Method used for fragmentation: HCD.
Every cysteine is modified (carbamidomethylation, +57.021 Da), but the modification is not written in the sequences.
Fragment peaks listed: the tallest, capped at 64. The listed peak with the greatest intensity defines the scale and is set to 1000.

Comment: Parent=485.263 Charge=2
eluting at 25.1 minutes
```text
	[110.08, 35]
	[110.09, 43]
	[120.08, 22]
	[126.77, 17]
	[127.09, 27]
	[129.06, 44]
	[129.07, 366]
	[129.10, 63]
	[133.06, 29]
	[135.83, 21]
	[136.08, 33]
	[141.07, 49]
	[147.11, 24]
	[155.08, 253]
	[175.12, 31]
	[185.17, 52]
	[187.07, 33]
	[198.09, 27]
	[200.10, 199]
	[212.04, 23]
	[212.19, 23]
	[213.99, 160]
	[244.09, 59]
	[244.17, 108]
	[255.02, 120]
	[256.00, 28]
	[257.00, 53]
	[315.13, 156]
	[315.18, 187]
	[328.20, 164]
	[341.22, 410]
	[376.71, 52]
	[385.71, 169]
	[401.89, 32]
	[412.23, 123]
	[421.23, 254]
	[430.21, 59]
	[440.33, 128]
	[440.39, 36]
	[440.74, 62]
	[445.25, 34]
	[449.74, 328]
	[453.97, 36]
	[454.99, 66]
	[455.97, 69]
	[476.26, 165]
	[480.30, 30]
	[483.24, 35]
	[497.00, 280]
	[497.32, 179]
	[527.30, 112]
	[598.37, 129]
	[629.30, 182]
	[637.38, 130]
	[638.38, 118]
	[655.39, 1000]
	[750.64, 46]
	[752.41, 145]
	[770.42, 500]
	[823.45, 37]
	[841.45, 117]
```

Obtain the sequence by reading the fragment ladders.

Precursor at m/z 485.263 and 2+, hence neutral mass 968.511 Da.

y series (read from the C-terminus; start 19.018, water plus a proton):
y1 147.11: +128.09 = K
y2 244.17: +97.06 = P
y3 341.22: +97.05 = P
y4 497.32: +156.10 = R
y5 598.37: +101.05 = T
y6 655.39: +57.02 = G
y7 770.42: +115.03 = D
y8 841.45: +71.03 = A
Final y -> MH+: 128.07 = a gap that may be Q, or A + G (this step gives no order)

b-ion series, N-terminus onward, starting at 1.007 (a proton):
b(n) 129.07: +128.06 = a gap that may be Q, or A + G (this step gives no order)
b(n) 200.10: +71.03 = A
b(n) 315.13: +115.03 = D
b(n) 629.30: +314.17 = a gap that may be K + W (this step gives no order)
Mass difference, last b ion to MH+ minus H2O: 322.21 = an unread stretch

Combined: [128.06 Da]ADGTRPPK. These steps give only the mass of each gap.

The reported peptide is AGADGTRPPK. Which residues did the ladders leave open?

AG accounts for the 128.06 gap (calc. 128.059).
Calculated mass 968.504 Da; observed 968.511 Da.

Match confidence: very strong, 99%
Peak annotations: y1 = 147.11 | y2 = 244.17 | y3 = 341.22 | y4 = 497.32 | y5 = 598.37 | y6 = 655.39 | y6++ = 328.20 | y7 = 770.42 | y7++ = 385.71 | y8 = 841.45 | y8++ = 421.23 | y9++ = 449.74 | b2 = 129.07 | b3 = 200.10 | b4 = 315.13 | b7 = 629.30 | y1-H2O = 129.10 | y4-NH3 = 480.30 | y6-H2O = 637.38 | y7-H2O = 752.41 | y7-H2O++ = 376.71 | y8-H2O = 823.45 | y8-H2O++ = 412.23 | y9-H2O++ = 440.74 | p-H2O++ = 476.26 | internal AD = 187.07 | internal GAD = 244.09 | internal GTR = 315.18 | internal DGTR = 430.21